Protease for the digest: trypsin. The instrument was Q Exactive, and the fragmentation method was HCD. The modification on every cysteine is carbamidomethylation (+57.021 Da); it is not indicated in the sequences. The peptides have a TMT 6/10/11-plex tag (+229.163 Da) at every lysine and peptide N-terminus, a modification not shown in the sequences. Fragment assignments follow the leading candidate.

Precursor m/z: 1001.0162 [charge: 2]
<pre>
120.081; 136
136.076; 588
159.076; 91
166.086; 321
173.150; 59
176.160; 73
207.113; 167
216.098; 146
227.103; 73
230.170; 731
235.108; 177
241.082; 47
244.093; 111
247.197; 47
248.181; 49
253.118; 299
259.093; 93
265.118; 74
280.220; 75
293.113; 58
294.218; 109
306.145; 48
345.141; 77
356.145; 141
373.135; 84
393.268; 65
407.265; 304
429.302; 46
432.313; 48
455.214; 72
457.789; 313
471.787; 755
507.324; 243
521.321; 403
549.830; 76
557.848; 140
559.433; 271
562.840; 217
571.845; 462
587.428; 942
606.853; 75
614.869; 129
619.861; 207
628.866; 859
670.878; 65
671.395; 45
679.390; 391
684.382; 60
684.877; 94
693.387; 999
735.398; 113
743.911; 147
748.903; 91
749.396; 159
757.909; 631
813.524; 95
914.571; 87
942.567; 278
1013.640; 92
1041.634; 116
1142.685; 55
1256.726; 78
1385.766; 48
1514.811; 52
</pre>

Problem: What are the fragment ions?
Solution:
  166.086 y1
  253.118 y2
  587.428 b1
  813.524 b3
  942.567 b4
  1041.634 b5
  1142.685 b6
  571.845 b6^2
  1256.726 b7
  628.866 b7^2
  1385.766 b8
  693.387 b8^2
  1514.811 b9
  757.909 b9^2
  235.108 y2-H2O
  306.145 y3-H2O
  562.840 b6-H2O^2
  619.861 b7-H2O^2
  684.382 b8-H2O^2
  684.877 b8-NH3^2
  748.903 b9-H2O^2
  749.396 b9-NH3^2
  559.433 a1
  914.571 a4
  1013.640 a5
  159.076 AS internal
  216.098 TN internal
  227.103 PE internal
  241.082 EE-H2O internal
  244.093 NE internal
  259.093 EE internal
  265.118 EY-CO internal
  293.113 EY internal
  345.141 TNE internal
  356.145 PEE internal
  373.135 NEE internal
  455.214 PEEV internal
  120.081 immonium F
  136.076 immonium Y
  230.170 whole tag

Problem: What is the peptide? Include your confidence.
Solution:
- KPEEVTNEEYASF: high, 99%

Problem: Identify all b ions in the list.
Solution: b1, b3, b4, b5, b6, b7, b8 and b9.

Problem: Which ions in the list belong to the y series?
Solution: y1 and y2.

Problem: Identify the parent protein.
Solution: Heat shock protein 86 (Q25883), residues 321 to 333 (other genes whose proteins hold it: 2).

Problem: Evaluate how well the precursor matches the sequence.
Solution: m/z calculated: 1001.0145. Resulting error: +1.7 ppm.